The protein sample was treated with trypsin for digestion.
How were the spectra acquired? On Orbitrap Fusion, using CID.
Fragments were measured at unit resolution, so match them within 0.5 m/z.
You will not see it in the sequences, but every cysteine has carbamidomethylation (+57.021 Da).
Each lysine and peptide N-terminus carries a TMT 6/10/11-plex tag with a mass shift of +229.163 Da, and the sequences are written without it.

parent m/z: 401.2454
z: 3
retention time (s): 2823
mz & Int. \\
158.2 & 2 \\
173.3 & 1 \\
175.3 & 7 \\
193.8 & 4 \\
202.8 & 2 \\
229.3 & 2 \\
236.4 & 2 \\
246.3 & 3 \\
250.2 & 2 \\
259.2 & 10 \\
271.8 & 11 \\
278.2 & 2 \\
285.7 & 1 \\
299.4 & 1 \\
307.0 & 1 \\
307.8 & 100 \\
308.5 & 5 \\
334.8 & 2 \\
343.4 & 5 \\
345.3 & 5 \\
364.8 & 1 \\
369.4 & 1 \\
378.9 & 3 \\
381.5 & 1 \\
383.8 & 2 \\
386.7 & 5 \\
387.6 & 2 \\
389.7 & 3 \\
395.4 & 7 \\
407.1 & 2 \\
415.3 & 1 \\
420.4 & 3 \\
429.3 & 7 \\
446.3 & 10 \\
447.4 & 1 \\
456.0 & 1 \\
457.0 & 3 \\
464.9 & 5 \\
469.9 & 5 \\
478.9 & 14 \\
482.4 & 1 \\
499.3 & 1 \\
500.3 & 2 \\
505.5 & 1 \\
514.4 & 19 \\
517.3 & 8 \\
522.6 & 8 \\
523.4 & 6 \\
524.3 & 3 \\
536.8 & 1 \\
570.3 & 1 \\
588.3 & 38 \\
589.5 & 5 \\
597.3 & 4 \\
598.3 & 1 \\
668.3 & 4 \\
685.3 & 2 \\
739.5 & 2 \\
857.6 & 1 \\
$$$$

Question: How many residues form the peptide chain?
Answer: 9 amino acid residues.

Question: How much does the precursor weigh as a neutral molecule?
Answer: M = (m/z − 1.00728) × 3 = 1200.714 Da.

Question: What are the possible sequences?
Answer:
* RLDAATVAR - 99%

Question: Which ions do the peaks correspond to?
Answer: 307.8 b3 2+, 588.3 y6, 514.4 b8 2+, 478.9 b7 2+, 259.2 y5 2+, 446.3 y4, 517.3 y5, 175.3 y1, 589.5 y6 iso1, 469.9 b7-H2O 2+, 345.3 y3, 193.8 b1 2+, 597.3 b3-NH3, 378.9 b5 2+, 246.3 y2, 158.2 y1-NH3, 500.3 y5-NH3, 598.3 b3-NH3 iso1, 447.4 y4 iso1, 857.6 b6